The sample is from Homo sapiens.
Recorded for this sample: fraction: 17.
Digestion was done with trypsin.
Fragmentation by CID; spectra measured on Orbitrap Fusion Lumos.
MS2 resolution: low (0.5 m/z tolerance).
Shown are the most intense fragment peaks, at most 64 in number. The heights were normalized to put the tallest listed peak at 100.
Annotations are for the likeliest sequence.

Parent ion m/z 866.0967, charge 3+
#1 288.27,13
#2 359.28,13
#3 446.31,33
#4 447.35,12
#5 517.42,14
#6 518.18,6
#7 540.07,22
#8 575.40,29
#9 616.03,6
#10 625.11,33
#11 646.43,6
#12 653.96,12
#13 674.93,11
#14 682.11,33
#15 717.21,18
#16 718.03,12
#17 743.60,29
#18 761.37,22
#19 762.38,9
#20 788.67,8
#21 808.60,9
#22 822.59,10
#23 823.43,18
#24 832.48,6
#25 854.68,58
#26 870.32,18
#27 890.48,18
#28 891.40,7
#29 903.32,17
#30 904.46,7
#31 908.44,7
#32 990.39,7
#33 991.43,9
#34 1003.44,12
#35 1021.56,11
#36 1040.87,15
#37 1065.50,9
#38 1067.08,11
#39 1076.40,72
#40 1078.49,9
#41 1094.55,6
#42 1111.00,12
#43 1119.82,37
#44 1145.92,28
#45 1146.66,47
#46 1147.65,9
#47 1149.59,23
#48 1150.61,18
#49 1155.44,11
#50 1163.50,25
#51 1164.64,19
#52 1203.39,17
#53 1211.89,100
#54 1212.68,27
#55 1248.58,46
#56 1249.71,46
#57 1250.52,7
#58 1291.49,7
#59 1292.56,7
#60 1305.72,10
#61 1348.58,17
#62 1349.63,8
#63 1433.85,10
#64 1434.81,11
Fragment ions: 288.27 y2 +LR | 359.28 y3 +A | 446.31 y4 +S | 517.42 y5 +A | 761.37 y7 +DE | 1003.44 y9 +LE | 1163.50 y10 +C[Carbamidomethyl] | 1291.49 y12 +GA | 1348.58 y13 +G | 674.93 y13^2+ | 908.44 b6 | 1021.56 b7 +L | 1078.49 b8 +G | 1149.59 b9 +A | 575.40 b9^2+ | 1248.58 b10 +V | 625.11 b10^2+ | 1305.72 b11 +G | 682.11 b12^2+ +G | 1433.85 b13 +A | 1040.87 b18^2+ | 1076.40 b19^2+ +A | 1119.82 b20^2+ +S | 1155.44 b21^2+ +A | 1211.89 b22^2+ +L | 1067.08 b19-18^2+ | 890.48 y8 or b6-18 | 447.35 y4 iso1 | 762.38 y7 iso1 | 1150.61 b9 iso1 | 1164.64 y10 iso1 | 1349.63 y13 iso1 | 1434.81 b13 iso1
Candidate peptides:
1. [TMT6plex]-LAYTDDLGAVGGAC[Carbamidomethyl]LEDEASALR [99%]
Monoisotopic mass: 2595.2689 Da | Mass error: -0.3 ppm | Explained intensity: 59% | Bonds covered: 15 of 22 | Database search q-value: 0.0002 | Protein match: WD repeat domain phosphoinositide-interacting protein 2 (WIPI2, Q9Y4P8) | Position in protein: 417-439 | Species: Homo sapiens